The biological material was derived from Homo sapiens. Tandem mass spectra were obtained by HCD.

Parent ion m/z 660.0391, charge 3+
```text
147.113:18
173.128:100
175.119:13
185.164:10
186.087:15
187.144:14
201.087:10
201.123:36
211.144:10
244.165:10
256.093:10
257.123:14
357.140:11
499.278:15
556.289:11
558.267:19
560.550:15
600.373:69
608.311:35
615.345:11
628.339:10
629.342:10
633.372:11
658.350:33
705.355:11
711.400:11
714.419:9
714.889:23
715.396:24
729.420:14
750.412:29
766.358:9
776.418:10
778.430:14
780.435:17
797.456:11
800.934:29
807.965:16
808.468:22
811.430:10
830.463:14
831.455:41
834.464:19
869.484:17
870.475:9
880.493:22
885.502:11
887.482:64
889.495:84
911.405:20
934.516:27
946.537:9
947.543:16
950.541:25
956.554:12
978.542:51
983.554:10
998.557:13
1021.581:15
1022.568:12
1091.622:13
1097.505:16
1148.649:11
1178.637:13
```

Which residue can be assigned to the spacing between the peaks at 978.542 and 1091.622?
Gap: 113.080 | Match: leucine or isoleucine (L/I) | Residue mass: 113.084

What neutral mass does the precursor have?
A neutral mass of 1977.095 Da follows from (m/z − 1.00728) × 3.

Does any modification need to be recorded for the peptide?
No modifications to list.

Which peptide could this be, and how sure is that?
{"SLYIRPTFIGTEPSLGVK": "very high"}

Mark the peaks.
y1+ (147.113), a2+ (173.128), b2+ (201.123), y6+ (600.373), b5+ (633.372), y7-H2O+ (711.400), y7+ (729.420), y15++ (807.965), y15++ 13C (808.468), y8+ (830.463), y16-H2O++ (880.493), y9+ (887.482), y16++ (889.495), a8+ (950.541), b8+ (978.542), b9+ (1091.622), b10+ (1148.649)